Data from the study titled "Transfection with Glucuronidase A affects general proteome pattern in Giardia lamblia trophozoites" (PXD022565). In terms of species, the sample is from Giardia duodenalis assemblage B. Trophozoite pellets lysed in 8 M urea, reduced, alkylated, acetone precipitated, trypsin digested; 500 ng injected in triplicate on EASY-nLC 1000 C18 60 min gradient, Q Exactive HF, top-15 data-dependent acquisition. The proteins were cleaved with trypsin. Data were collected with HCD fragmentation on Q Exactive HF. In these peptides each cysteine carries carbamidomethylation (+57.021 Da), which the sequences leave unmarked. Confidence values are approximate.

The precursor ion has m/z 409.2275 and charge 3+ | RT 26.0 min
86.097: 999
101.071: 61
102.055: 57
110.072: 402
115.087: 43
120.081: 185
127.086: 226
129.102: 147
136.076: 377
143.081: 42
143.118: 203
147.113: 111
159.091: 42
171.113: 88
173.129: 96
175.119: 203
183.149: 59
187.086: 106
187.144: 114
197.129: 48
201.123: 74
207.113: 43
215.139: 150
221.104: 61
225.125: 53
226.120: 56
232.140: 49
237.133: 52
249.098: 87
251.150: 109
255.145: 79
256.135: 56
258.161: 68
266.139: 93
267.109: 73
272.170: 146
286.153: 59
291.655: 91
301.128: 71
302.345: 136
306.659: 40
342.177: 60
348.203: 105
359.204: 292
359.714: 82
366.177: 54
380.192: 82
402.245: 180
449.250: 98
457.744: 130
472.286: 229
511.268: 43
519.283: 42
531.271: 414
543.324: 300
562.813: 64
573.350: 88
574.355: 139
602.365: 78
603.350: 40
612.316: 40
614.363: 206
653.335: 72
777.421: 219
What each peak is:
  86.097 immonium L/I
  110.072 immonium H
  115.087 int AA-CO
  136.076 immonium Y
  143.081 int AA
  171.113 a2
  173.129 int LS-CO
  175.119 y1
  201.123 int LS
  225.125 b4++
  251.150 int LH
  255.145 y2-NH3
  272.170 y2
  301.128 int HY
  306.659 b5++
  342.177 b6++
  348.203 int PLH
  359.204 y3
  449.250 b4
  457.744 y8++
  472.286 y4
  511.268 int PLHY
  543.324 y5
  562.813 y10++
  612.316 b5
  614.363 y6
  653.335 int PLHYAA
  777.421 y7
Call: TPLHYAALSPR (0.99)
Formula: C56H88N16O15; Mass error: -0.7 ppm; Intensity explained: 56%; Backbone bonds with an ion: 9 of 10; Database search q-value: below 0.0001; Protein match: Uncharacterized protein (QR46_3390, A0A132NRI1); Location: 201-211; Taxon: Giardia duodenalis; Observed mass: 1224.661 Da